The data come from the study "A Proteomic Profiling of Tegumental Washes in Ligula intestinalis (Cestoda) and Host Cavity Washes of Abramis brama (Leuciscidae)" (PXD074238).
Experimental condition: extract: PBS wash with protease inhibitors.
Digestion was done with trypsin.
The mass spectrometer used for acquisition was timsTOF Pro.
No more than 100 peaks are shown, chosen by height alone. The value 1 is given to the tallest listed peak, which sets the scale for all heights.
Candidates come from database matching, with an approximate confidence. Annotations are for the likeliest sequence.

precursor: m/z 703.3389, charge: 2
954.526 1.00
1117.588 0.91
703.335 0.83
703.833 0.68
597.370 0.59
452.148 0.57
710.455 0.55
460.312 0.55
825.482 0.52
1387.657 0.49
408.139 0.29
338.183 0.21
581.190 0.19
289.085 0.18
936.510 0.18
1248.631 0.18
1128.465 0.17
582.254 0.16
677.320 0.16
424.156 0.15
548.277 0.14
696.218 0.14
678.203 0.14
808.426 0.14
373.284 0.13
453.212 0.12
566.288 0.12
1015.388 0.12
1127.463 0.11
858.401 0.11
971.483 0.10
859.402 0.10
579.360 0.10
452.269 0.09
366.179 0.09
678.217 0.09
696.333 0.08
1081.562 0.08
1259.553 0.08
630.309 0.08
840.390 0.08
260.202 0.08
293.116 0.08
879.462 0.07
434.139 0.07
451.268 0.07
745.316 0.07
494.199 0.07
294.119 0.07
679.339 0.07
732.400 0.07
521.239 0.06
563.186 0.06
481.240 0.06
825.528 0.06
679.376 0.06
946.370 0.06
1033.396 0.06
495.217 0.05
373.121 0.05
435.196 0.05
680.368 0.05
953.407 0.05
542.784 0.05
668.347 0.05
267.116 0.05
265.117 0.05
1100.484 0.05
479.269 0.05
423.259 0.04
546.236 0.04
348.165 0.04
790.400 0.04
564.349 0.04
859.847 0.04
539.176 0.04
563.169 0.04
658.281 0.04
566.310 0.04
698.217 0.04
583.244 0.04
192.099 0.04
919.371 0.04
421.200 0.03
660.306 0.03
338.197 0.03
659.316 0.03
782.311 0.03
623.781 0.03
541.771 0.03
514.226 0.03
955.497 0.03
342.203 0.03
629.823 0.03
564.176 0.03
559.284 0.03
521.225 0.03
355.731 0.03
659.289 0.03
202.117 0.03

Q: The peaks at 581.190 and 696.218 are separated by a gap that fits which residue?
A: It works out to 115.028, which fits aspartate (D) (residue mass 115.027).

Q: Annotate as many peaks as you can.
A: 373.28 is y3; 460.31 is y4; 597.37 is y5; 710.46 is y6; 355.73 is y6 2+; 825.48 is y7; 954.53 is y8; 1117.59 is y9; 1248.63 is y10; 289.09 is b2; 452.15 is b3; 581.19 is b4; 696.22 is b5; 946.37 is b7; 1033.40 is b8; 1259.55 is b10; 579.36 is y5-H2O; 936.51 is y8-H2O; 434.14 is b3-H2O; 563.19 is b4-H2O; 678.20 is b5-H2O; 1015.39 is b8-H2O; 1128.47 is b9-H2O; 424.16 is a3; 703.34 is precursor 2+; 265.12 is internal YE-CO; 293.12 is internal YE; 338.18 is internal IHS; 366.18 is internal DIH; 408.14 is internal YED; 451.27 is internal IHSL; 453.21 is internal DIHS; 495.22 is internal EDIH; 521.23 is internal YEDI; 703.83 is precursor 2+ M+1

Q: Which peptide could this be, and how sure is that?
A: {"[Formyl]-EMYEDIHSLIK": 0.90}

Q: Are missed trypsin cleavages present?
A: No site was missed.